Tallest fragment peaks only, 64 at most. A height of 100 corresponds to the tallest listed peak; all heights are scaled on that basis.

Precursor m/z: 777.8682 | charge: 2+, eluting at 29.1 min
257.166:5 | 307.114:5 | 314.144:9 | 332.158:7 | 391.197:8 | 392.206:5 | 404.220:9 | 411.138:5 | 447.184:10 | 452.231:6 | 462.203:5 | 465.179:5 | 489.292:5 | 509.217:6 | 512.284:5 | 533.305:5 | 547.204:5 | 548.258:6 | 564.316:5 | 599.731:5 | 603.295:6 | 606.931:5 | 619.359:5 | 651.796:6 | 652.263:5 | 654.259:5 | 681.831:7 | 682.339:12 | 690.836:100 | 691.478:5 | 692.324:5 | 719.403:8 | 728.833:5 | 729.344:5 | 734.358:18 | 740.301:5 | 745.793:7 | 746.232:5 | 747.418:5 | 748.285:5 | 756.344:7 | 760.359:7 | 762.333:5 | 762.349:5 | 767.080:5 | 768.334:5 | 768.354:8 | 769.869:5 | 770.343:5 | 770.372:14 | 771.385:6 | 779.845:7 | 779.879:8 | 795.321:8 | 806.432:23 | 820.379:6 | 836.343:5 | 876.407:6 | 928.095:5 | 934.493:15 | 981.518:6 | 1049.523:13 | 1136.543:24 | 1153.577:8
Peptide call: SSPFSDQSTTLQTR
Conf.: 99%
Lower-ranked matches: none close
Modifications: none; Explained intensity: 45%; Backbone bonds with an ion: 8 of 13; From protein: Inositol 1,4,5-trisphosphate-gated calcium channel ITPR1 (ITPR1, Q14643); Location: 1501-1514; Neutral mass: 1553.722 Da; Cleavage: one end was not made by the enzyme; Residues the ladder does not order: P3-F4, T9-L11, Q12-R14
Annotation:
m/z 332.16: int SPF
m/z 404.22: y3
m/z 447.18: int PFSD
m/z 681.83: y12-H2O^2
m/z 682.34: y12-NH3^2
m/z 690.84: y12^2
m/z 719.40: y6
m/z 734.36: y13^2
m/z 806.43: y7
m/z 836.34: b8
m/z 934.49: y8
m/z 1049.52: y9
m/z 1136.54: y10

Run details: Sample from Homo sapiens. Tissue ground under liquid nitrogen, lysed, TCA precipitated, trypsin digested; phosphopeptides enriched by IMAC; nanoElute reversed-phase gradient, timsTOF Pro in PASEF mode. Sample details: material: esophagogastric junction tissue. Digested with trypsin.